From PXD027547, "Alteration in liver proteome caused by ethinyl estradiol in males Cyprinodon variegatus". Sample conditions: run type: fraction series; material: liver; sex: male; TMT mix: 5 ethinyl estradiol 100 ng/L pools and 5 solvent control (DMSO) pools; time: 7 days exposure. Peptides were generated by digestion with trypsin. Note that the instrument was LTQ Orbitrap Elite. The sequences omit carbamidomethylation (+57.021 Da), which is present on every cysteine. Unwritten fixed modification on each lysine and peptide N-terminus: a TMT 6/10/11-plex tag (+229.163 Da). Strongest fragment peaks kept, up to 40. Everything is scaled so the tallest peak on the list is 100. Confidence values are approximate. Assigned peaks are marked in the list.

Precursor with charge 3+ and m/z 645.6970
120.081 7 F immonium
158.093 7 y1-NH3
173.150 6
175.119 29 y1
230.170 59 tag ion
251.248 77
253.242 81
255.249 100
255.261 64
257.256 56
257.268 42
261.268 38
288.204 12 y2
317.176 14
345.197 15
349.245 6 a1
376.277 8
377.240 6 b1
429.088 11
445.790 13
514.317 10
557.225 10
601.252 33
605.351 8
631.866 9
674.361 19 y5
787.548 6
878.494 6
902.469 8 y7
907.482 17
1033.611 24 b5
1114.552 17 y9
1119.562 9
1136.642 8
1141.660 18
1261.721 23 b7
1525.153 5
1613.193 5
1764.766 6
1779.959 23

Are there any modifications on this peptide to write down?
No modification to report.

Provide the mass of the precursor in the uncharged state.
Neutral mass = 3 × (m/z − 1.00728) = 1934.069 Da.

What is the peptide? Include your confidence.
FSKPDIDAWELR [confident]

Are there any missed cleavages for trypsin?
No missed sites.

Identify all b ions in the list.
b1, b5 and b7.

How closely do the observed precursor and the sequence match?
Error +1.3 ppm vs. calculated m/z 645.6962.